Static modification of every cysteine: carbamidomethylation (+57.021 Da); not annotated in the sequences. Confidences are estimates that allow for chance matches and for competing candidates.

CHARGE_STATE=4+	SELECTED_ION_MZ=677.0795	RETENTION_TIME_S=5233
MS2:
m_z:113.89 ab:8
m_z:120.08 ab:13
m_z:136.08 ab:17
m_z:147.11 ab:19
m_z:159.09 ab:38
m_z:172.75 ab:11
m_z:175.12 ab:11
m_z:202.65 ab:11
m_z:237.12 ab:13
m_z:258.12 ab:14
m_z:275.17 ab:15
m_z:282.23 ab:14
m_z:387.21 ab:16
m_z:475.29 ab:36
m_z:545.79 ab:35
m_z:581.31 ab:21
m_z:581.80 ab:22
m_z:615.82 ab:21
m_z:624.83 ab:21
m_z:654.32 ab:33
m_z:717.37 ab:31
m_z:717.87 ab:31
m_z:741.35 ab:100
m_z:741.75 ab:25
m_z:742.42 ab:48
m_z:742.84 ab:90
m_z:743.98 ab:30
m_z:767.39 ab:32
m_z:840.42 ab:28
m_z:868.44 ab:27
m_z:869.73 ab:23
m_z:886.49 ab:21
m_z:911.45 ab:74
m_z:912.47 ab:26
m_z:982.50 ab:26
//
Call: ISAHVHQIFGASNAASDMTYESLQK
Posterior probability: 90%
Alternative assignments: n/a
PTMs: none; Elemental formula: C117H181N33O39S; Calculated mass: 2704.2915 Da; Precursor mass error: -1.0 ppm; Matched intensity: 36%; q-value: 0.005
Fragment ions: 120.08 Imm-F, 136.08 Imm-Y, 147.11 y1, 275.17 y2, 387.21 b7++, 475.29 y4, 545.79 b10++, 581.31 b11++, 615.82 b12-H2O++, 624.83 b12++, 717.37 b14++, 717.87 b14++ isotope, 767.39 y6, 868.44 y7, 886.49 b8

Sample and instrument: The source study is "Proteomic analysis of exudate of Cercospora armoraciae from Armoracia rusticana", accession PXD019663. The biological source of the sample is Cercospora armoraciae. The sample: material: hyphal exudate droplets; medium: potato dextrose agar; time: 20 days growth. The enzyme used for digestion was trypsin. The spectra were recorded on Orbitrap Fusion Lumos.